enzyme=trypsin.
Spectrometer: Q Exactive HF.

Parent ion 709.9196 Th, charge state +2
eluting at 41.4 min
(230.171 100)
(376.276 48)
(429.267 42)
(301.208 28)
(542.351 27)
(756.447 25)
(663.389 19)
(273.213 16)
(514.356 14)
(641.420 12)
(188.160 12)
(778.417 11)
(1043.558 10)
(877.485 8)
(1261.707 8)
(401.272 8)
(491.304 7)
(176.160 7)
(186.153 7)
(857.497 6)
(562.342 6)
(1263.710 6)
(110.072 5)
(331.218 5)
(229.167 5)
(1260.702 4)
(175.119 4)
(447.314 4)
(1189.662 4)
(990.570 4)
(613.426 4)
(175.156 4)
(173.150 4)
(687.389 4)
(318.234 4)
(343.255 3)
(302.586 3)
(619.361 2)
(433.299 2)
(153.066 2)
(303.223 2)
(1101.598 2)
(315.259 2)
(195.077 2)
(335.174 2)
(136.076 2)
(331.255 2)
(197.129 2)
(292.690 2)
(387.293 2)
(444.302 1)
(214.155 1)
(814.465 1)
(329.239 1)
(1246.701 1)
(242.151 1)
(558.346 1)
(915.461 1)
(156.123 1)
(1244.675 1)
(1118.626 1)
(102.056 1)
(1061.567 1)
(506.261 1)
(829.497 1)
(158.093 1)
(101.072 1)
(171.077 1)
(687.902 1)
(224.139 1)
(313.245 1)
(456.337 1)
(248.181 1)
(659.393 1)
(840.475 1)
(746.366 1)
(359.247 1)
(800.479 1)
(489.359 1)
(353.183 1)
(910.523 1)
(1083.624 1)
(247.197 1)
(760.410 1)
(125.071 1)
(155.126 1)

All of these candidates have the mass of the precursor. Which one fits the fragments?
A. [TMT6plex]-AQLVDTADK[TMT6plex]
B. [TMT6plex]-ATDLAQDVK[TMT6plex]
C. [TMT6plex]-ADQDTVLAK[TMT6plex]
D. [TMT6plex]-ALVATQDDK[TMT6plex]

A, i.e. [TMT6plex]-AQLVDTADK[TMT6plex].

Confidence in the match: 99%
Labelled peaks:
230.171,tag ion
376.276,y1
429.267,b2
301.208,b1
542.351,b3
756.447,b5
663.389,y4
273.213,a1
514.356,a3
641.420,b4
778.417,y5
1043.558,b8
877.485,y6
401.272,a2
491.304,y2
857.497,b6
562.342,y3
990.570,y7
613.426,a4
1101.598,y8-NH3
214.155,QL-CO internal
242.151,QL internal
1118.626,y8
829.497,a6
101.072,immonium Q
840.475,b6-NH3
359.247,y1-NH3
910.523,b7-H2O
760.410,y5-H2O